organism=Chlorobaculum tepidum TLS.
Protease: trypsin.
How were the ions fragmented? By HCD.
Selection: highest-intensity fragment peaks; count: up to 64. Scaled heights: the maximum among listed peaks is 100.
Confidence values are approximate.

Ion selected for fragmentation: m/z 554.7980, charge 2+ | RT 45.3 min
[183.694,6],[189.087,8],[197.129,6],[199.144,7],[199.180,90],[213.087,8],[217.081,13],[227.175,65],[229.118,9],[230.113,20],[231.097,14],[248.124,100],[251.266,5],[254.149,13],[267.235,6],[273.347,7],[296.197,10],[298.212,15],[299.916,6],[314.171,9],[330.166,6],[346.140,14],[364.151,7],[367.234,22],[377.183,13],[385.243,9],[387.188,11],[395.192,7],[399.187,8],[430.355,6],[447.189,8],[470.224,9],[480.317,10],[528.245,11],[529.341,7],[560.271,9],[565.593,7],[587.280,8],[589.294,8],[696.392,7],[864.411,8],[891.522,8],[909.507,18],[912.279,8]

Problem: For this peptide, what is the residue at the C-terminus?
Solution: Q, glutamine.

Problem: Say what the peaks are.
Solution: 248.124 = y2, 395.192 = y3, 227.175 = b2, 298.212 = b3, 385.243 = b4, 230.113 = y2-H2O, 231.097 = y2-NH3, 377.183 = y3-H2O, 864.411 = y8-H2O, 367.234 = b4-H2O, 480.317 = b5-H2O, 696.392 = b7-H2O, 199.180 = a2, 189.087 = int DT-CO, 217.081 = int DT, 229.118 = int ID, 330.166 = int IDT, 346.140 = int DTF-H2O, 364.151 = int DTF, 387.188 = int ASID

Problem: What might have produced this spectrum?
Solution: LLASIDTFTQ [high, 99%]

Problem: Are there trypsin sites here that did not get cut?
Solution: None present.